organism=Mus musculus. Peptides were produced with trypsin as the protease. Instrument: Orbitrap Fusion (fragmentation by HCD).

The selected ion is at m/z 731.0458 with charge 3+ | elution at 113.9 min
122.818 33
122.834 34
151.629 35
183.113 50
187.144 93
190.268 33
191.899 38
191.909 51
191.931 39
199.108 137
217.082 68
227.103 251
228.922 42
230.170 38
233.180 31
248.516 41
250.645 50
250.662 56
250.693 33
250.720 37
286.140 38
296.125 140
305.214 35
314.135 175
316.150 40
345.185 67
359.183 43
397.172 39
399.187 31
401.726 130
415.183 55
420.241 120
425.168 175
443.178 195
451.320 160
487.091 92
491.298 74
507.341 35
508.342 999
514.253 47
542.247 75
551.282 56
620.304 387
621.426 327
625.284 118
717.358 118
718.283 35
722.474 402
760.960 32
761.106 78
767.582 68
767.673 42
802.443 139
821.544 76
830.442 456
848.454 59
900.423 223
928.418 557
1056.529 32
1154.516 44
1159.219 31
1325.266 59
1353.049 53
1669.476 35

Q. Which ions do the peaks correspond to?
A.
451.320,y1 +K(tmtpro)
508.342,y2 +G
621.426,y3 +L
722.474,y4 +T
821.544,y5 +V
420.241,b1 +(tmtpro)-D
551.282,b2 +M
718.283,b3 +S(ph)
928.418,b5 +PL
1154.516,b7 +PE
620.304,b3-H3PO4
717.358,b4-H3PO4
830.442,b5-H3PO4
1056.529,b7-H3PO4
900.423,a5
199.108,int(PE-CO)
217.082,int(ES)
227.103,int(PE)
296.125,int(PES-H2O)
314.135,int(PES)
316.150,int(SEV)
443.178,int(PESE)
542.247,int(PESEV)
305.214,tag ion

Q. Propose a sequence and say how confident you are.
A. (tmtpro)-DMS(ph)PLPESEVTLGK(tmtpro) (prob. 99%)

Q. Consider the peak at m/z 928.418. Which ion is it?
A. The ion b5 gives the peak at m/z 928.418; it corresponds to the first 5 residues (DMSPL), charge 1+.

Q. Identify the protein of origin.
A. Microtubule-associated protein 4 (Map4, P27546), residues 473 to 486.

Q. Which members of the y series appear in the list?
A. y1, y2, y3, y4 and y5.